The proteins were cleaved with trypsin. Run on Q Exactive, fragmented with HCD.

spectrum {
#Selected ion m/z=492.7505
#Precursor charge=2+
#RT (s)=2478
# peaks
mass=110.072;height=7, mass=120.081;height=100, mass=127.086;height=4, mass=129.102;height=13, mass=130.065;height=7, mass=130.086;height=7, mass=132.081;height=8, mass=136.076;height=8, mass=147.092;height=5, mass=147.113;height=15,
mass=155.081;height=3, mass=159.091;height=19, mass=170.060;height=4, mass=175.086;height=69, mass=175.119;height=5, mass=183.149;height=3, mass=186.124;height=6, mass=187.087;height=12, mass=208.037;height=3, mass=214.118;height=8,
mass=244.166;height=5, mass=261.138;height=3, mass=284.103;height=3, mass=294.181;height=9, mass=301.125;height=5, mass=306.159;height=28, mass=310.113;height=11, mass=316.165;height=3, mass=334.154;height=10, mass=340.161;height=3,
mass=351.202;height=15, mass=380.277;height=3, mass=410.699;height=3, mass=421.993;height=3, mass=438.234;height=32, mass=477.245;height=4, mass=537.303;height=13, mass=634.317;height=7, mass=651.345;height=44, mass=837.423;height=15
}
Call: FWNVSGFK
Posterior probability: 0.99
Lower-ranked matches: -
Mods: none
Mass error: -0.1 ppm
Intensity explained: 66%
Backbone bonds with an ion: 7 of 7
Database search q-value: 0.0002
Precursor neutral mass: 983.486 Da
Labelled peaks: y1 at 147.11, y2 at 294.18, y3 at 351.20, y4 at 438.23, y5 at 537.30, y6 at 651.35, y7 at 837.42, b2 at 334.15, y1-H2O at 129.10, y1-NH3 at 130.09, y6-NH3 at 634.32, y7-NH3++ at 410.70, a2 at 306.16, internal NV-CO at 186.12, internal NV at 214.12, Imm-F at 120.08, Imm-W at 159.09